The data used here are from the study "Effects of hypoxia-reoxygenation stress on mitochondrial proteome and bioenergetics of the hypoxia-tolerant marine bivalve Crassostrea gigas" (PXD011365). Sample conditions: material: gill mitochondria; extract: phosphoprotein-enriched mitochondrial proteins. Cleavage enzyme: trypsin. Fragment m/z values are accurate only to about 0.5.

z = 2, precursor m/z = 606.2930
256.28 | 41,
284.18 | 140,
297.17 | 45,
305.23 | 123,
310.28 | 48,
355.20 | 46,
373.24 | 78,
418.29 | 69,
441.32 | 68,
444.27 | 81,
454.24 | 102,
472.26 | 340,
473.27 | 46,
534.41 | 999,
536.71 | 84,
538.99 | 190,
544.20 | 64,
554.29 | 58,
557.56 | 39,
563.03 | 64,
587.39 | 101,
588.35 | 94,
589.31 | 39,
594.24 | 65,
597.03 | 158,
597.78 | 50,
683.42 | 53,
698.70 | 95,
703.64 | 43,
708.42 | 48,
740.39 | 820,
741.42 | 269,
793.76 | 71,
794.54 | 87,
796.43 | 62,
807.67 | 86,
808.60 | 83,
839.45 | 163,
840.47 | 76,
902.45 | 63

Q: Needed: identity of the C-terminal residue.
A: Lysine (K).

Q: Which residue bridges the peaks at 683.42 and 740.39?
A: Peak-to-peak difference 56.97; matches glycine (G), residue mass 57.02.

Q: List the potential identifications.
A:
- SGPMVGELMYK | 99%

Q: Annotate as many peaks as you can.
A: y9²⁺ = 534.41, y6 = 740.39, b5 = 472.26, y6+i = 741.42, y7 = 839.45, b5-H2O = 454.24, a5 = 444.27, b4 = 373.24, y7+i = 840.47, y3 = 441.32, y10²⁺ = 563.03, b9 = 902.45, y4 = 554.29, y5 = 683.42, y2 = 310.28, b5+i = 473.27, b4-H2O = 355.20